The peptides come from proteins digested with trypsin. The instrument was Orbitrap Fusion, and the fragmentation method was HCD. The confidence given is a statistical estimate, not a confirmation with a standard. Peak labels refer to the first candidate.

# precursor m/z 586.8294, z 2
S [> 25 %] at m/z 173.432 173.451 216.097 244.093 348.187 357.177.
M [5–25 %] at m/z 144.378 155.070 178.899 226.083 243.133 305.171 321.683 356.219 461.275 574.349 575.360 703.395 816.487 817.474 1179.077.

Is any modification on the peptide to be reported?
No reportable modification.

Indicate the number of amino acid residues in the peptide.
10 amino acid residues.

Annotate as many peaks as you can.
a2 216.097, b2-H2O 226.083, int EL 243.133, b2 244.093, y3 348.187, int ELI 356.219, b3 357.177, y4 461.275, y5 574.349, y6 703.395, y7 816.487

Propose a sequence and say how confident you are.
NELIEIINSK
How sure: confident

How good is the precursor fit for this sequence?
Using the theoretical m/z of 586.8297, one obtains an error of -0.5 ppm.

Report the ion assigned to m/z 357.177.
m/z 357.177 is assigned as b3, that is, the first 3 residues (NEL), charge 1+.